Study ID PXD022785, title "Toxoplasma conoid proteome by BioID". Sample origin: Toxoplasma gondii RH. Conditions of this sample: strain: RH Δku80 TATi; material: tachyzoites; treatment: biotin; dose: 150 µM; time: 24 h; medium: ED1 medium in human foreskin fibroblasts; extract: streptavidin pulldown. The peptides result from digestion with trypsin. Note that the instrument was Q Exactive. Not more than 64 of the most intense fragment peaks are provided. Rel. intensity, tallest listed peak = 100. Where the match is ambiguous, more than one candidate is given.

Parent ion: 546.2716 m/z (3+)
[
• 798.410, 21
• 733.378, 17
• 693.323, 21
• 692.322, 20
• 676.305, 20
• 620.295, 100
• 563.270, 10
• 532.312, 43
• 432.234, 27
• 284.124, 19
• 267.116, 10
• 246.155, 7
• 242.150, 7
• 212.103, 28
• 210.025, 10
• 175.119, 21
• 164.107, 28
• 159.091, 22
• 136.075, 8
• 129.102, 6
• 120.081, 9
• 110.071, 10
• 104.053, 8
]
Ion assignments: 104.05 [imm. M], 110.07 [imm. H], 159.09 [imm. W], 175.12 [y1+], 212.10 [int. PN], 246.16 [y2+], 284.12 [int. ADP], 432.23 [y3+], 563.27 [y4+], 620.30 [y5+], 676.31 [b6-NH3+], 693.32 [b6+], 733.38 [y6+]
Sequence: QQHIADPNLGMWAR (0.99)
Molecular formula: C71H109N23O20S | Theoretical neutral mass: 1635.7940 Da | Error: -0.6 ppm | Observed mass: 1635.793 Da | Order taken from the database: Q1-D6, P7-N8